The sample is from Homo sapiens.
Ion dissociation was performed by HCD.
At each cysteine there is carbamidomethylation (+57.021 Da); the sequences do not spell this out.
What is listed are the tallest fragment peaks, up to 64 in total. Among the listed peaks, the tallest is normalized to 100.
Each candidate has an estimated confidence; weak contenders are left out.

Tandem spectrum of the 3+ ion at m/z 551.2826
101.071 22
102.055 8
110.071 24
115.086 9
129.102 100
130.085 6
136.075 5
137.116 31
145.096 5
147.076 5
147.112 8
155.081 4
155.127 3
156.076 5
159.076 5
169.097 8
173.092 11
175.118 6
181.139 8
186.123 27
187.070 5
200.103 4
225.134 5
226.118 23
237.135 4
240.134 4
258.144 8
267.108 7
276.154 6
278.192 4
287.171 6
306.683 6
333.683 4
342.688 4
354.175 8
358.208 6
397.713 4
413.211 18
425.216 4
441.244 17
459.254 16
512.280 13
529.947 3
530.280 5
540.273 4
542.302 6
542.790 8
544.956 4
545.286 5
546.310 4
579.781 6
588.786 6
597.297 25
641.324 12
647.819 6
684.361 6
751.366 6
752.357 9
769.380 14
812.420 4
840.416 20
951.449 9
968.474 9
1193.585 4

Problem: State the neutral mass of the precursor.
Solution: 1650.826 Da, obtained as 3 × (m/z − 1.00728).

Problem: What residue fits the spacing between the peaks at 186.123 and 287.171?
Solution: gap=101.048; residue=threonine (T); residue mass=101.048

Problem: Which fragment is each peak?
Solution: y1+ 147.112, y2+ 276.154, y3+ 413.211, y4+ 512.280, y5+ 641.324, y6+ 769.380, y7+ 840.416, y8+ 968.474, y10+ 1193.585, y10++ 597.297, y11++ 647.819, b2+ 186.123, b3+ 287.171, b4+ 358.208, b5+ 459.254, b7+ 684.361, b7++ 342.688, b8+ 812.420, y1-H2O+ 129.102, y1-NH3+ 130.085, y2-H2O+ 258.144, y6-H2O+ 751.366, y6-NH3+ 752.357, y8-NH3+ 951.449, y10-NH3++ 588.786, b2-NH3+ 169.097, b5-H2O+ 441.244, b7-H2O++ 333.683, b8-H2O++ 397.713, int(TA-CO) 145.096, int(TA-H2O) 155.081, int(TA) 173.092, int(QA) 200.103, int(PQ) 226.118, int(VH) 237.135, int(HE) 267.108, int(PQQ) 354.175, immonium Q 101.071, immonium E 102.055, immonium H 110.071

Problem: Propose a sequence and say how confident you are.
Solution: GKTATPQQAQEVHEK, very high

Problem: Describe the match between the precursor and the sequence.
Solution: Calc. m/z 551.2848, error -4.0 ppm.